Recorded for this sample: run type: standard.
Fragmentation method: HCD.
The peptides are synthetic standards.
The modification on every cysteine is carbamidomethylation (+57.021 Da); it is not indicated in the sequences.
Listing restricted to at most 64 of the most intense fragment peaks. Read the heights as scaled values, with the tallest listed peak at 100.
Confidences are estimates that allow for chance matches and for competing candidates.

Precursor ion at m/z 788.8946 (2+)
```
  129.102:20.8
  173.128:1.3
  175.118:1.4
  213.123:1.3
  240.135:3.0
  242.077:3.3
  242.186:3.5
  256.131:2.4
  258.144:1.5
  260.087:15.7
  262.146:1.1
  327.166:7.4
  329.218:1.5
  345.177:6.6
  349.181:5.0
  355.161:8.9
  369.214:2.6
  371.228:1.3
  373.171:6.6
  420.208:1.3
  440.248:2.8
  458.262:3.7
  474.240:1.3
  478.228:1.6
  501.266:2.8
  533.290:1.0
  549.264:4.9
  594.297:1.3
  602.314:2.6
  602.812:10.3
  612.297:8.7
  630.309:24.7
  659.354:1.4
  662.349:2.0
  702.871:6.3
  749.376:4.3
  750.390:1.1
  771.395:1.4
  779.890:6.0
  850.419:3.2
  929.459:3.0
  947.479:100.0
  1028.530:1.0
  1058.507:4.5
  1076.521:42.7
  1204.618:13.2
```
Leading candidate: GDSLKEPTSIAESSR - 99%
Mods: none
Molecular formula: C64H109N19O27
Calculated mass: 1575.7740 Da
Explained intensity: 88%
Bond coverage: 13 of 14
Observed mass: 1575.775 Da
Order not shown by the fragments: G1-D2
Fragment assignments:
  175.118 y1
  240.135 internal KE-18
  242.077 b3-18
  242.186 internal LK
  258.144 internal KE
  260.087 b3
  262.146 y2
  329.218 internal SLK
  345.177 a4
  349.181 y3
  355.161 b4-18
  371.228 internal LKE
  373.171 b4
  458.262 internal SLKE
  474.240 y9^2+
  478.228 y4
  501.266 b5
  549.264 y5
  594.297 y11-17^2+
  602.314 a6
  602.812 y11^2+
  612.297 b6-18
  630.309 b6
  659.354 y12^2+
  662.349 y6
  702.871 y13^2+
  749.376 y7
  779.890 prec-18^2+
  850.419 y8
  929.459 y9-18
  947.479 y9
  1028.530 b10
  1058.507 y10-18
  1076.521 y10
  1204.618 y11